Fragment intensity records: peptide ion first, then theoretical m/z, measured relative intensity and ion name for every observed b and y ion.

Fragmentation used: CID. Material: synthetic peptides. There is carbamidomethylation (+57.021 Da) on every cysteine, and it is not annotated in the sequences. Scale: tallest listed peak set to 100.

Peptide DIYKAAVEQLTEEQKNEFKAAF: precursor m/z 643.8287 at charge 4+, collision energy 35
<pre>
* 782.0655; 100 <y20+++>
* 721.3515; 37 <y12++>
* 777.8936; 37 <y13++>
* 663.9969; 26 <b17+++>
* 841.9229; 18 <y14++>
* 583.3239; 15 <y5>
* 616.8297; 15 <b11++>
* 662.3508; 15 <b6>
* 761.4192; 13 <b7>
* 1018.5204; 13 <b9>
* 566.3058; 12 <b10++>
* 712.3665; 12 <y6>
* 561.6177; 11 <y14+++>
* 509.7638; 10 <b9++>
* 779.3972; 10 <b20+++>
* 670.8277; 9 <y11++>
* 727.7111; 8 <y19+++>
* 606.3064; 7 <y10++>
* 890.4618; 6 <b8>
* 604.6318; 5 <y15+++>
* 826.4094; 5 <y7>
* 229.1183; 4 <b2>
* 518.9315; 4 <y13+++>
* 906.4442; 4 <y15++>
* 930.9705; 4 <b16++>
* 445.7346; 3 <b8++>
* 477.7558; 3 <y8++>
* 481.2368; 3 <y12+++>
* 541.7851; 3 <y9++>
* 620.9828; 3 <b16+++>
* 809.9016; 3 <b14++>
* 873.9491; 3 <b15++>
* 436.2554; 2 <y4>
* 520.2766; 2 <b4>
* 582.9684; 2 <b15+++>
* 591.3137; 2 <b5>
* 681.3510; 2 <b12++>
* 745.8723; 2 <b13++>
* 995.4918; 2 <b17++>
* 1131.6045; 2 <b10>
* 292.1656; 1 <y5++>
* 381.2133; 1 <b7++>
* 392.1816; 1 <b3>
</pre>

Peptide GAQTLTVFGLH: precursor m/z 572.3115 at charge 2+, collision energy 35
<pre>
* 673.3668; 100 <y6>
* 471.2562; 44 <b5>
* 473.2507; 42 <y4>
* 326.1823; 37 <y3>
* 508.2822; 24 <y9++>
* 887.4985; 19 <y8>
* 818.4407; 17 <b8>
* 786.4509; 15 <y7>
* 671.3723; 13 <b7>
* 358.1721; 8 <b4>
* 988.5462; 4 <b10>
* 257.1244; 3 <b3>
* 269.1608; 2 <y2>
* 444.2529; 2 <y8++>
* 875.4622; 2 <b9>
* 543.8007; 1 <y10++>
</pre>

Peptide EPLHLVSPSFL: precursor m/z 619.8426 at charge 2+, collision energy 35
<pre>
* 554.2953; 100 <b10++>
* 463.2551; 81 <y4>
* 550.2871; 67 <y5>
* 555.3213; 39 <y10++>
* 689.3981; 24 <b6>
* 776.4301; 22 <b7>
* 279.1703; 11 <y2>
* 1012.5826; 11 <y9>
* 1107.5834; 11 <b10>
* 227.1026; 8 <b2>
* 506.7949; 8 <y9++>
* 960.5149; 8 <b9>
* 590.3297; 7 <b5>
* 762.4396; 5 <y7>
* 899.4985; 4 <y8>
* 340.1867; 3 <b3>
* 480.7611; 3 <b9++>
* 649.3555; 3 <y6>
* 295.6685; 2 <b5++>
* 345.2027; 2 <b6++>
* 366.2024; 2 <y3>
* 450.2529; 1 <y8++>
* 1109.6354; 1 <y10>
</pre>

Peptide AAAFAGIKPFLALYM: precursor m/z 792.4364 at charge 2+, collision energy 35
<pre>
* 1271.7511; 100 <b13>
* 717.9108; 97 <b14++>
* 636.3792; 66 <b13++>
* 1158.6670; 52 <b12>
* 602.3297; 51 <b7>
* 579.8372; 50 <b12++>
* 313.1216; 39 <y2>
* 982.5430; 22 <y8>
* 854.4481; 21 <y7>
* 1087.6299; 15 <b11>
* 1152.6486; 14 <y10>
* 730.4246; 11 <b8>
* 432.2242; 9 <b5>
* 426.2057; 7 <y3>
* 974.5458; 7 <b10>
* 489.2456; 5 <b6>
* 544.3186; 5 <b11++>
* 1223.6857; 5 <y11>
* 361.1870; 4 <b4>
* 497.2428; 4 <y4>
* 1095.6271; 4 <y9>
* 610.3269; 3 <y5>
* 685.8807; 2 <y12++>
* 487.7766; 1 <b10++>
</pre>

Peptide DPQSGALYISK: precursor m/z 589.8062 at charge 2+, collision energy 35
<pre>
* 838.4669; 100 <y8>
* 751.4349; 97 <y7>
* 532.2928; 76 <y10++>
* 510.2922; 47 <y4>
* 483.7664; 31 <y9++>
* 623.3763; 31 <y5>
* 428.1776; 29 <b4>
* 945.4677; 28 <b9>
* 556.2361; 26 <b6>
* 669.3203; 26 <b7>
* 694.4134; 26 <y6>
* 347.2289; 22 <y3>
* 832.3835; 22 <b8>
* 1032.4996; 22 <b10>
* 966.5255; 21 <y9>
* 234.1448; 18 <y2>
* 341.1456; 13 <b3>
* 485.1991; 12 <b5>
* 213.0870; 6 <b2>
* 347.7103; 6 <y6++>
* 376.2211; 6 <y7++>
* 312.1918; 3 <y5++>
* 419.7371; 3 <y8++>
</pre>

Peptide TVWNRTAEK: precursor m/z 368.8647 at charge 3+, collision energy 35
<pre>
* 452.7354; 100 <y7++>
* 201.1234; 50 <b2>
* 502.2696; 12 <y8++>
* 359.6957; 8 <y6++>
* 174.0999; 6 <y3++>
* 347.1925; 4 <y3>
* 479.7407; 2 <b8++>
</pre>

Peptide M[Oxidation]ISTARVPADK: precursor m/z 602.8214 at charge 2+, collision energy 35
<pre>
* 944.5160; 100 <y9>
* 775.4131; 86 <b7>
* 430.2296; 79 <y4>
* 1058.5299; 64 <b10>
* 520.2436; 43 <b5>
* 262.1397; 36 <y2>
* 943.5030; 36 <b9>
* 857.4839; 29 <y8>
* 436.7366; 21 <b8++>
* 472.7616; 21 <y9++>
* 529.2980; 21 <y5>
* 676.3447; 21 <b6>
* 685.3992; 21 <y6>
* 756.4363; 21 <y7>
* 261.1267; 14 <b2>
* 348.1588; 7 <b3>
* 529.7686; 7 <b10++>
</pre>

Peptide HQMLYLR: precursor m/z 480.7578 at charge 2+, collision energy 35
<pre>
* 695.3909; 100 <y5>
* 823.4495; 54 <y6>
* 266.1248; 24 <b2>
* 564.3504; 15 <y4>
* 451.2664; 10 <y3>
* 288.2030; 8 <y2>
* 412.2284; 6 <y6++>
* 786.3967; 6 <b6>
* 397.1653; 5 <b3>
* 175.1190; 4 <y1>
* 510.2493; 4 <b4>
* 673.3126; 3 <b5>
* 393.7020; 2 <b6++>
</pre>